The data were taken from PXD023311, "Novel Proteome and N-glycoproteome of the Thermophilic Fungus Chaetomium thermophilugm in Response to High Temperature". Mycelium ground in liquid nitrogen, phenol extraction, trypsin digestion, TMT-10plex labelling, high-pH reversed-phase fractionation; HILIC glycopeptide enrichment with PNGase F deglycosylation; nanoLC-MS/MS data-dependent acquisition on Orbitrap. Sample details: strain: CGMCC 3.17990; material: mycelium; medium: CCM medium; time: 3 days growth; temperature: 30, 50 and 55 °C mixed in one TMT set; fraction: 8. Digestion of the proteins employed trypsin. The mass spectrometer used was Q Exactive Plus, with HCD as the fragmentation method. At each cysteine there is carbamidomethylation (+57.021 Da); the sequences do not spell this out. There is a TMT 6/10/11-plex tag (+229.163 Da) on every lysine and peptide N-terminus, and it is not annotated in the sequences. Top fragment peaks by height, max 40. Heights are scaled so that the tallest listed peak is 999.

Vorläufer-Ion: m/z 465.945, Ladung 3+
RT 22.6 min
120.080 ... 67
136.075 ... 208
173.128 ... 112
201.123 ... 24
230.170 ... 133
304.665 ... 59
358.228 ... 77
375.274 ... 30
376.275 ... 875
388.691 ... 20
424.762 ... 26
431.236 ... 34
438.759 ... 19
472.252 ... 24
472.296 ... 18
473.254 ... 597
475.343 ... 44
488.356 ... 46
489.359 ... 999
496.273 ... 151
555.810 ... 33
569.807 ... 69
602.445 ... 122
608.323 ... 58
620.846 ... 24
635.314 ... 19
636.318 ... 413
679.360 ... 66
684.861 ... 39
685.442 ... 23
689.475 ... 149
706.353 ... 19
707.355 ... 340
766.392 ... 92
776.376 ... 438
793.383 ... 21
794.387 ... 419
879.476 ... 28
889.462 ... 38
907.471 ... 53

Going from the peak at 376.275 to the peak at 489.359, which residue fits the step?
The observed gap, 113.084, agrees with the residue mass of leucine or isoleucine (L/I), 113.084.

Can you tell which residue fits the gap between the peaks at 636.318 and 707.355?
The gap is 71.037, which matches alanine (A), residue mass 71.037.

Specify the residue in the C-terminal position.
Lysine (K)

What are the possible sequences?
QDYASILK
How sure: secure, 99%
Next best: -

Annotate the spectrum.
136.08 immonium Y
173.13 int(SI-CO)
201.12 int(SI)
230.17 whole tag
358.23 b1
376.28 y1
473.25 b2
489.36 y2
602.45 y3
608.32 a3
636.32 b3
679.36 a4
689.48 y4
707.36 b4
766.39 a5
776.38 b5-H2O
794.39 b5
879.48 a6
889.46 b6-H2O
907.47 b6

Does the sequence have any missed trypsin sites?
No missed cleavages.

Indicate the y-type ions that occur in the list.
y1, y2, y3 and y4.